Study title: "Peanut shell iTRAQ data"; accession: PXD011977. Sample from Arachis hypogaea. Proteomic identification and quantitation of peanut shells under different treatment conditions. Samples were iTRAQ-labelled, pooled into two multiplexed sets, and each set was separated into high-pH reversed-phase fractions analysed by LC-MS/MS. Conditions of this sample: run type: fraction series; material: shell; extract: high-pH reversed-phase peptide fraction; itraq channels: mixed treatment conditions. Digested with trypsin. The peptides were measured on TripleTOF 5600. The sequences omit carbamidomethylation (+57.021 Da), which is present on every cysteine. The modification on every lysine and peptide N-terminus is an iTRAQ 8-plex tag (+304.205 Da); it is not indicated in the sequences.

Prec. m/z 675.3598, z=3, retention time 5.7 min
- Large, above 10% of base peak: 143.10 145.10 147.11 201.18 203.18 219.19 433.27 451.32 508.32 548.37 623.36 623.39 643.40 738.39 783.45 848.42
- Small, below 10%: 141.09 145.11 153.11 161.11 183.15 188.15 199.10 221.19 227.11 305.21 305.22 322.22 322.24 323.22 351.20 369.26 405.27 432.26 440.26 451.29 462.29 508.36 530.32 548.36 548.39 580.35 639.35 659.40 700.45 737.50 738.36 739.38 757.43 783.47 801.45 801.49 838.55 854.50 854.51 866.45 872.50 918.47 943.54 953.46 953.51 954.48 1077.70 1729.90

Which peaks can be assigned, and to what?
{"y1 +K": 451.32, "y3 +DG": 623.36, "y4 +D": 738.39, "y5 +Q": 866.45, "y6 +S": 953.46, "b1 +Q": 433.27, "b2 +P": 530.32, "b3 +I": 643.40, "b5 +GT": 801.49, "b6 +A": 872.50, "b7 +A": 943.54, "y5-H2O": 848.42, "y12-NH3^2": 739.38, "b5-H2O": 783.47, "b6-H2O": 854.50, "a1": 405.27}

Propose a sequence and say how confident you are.
QPIGTAAQSQDDGK (confidence 99%)

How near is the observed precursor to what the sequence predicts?
The calculated value is m/z 675.3671, and the resulting error is -10.9 ppm.

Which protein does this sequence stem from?
Aquaporin (Ahy_A10g049717, A0A445B7S0), residues 19 to 32; it is shared, with other genes numbering 2.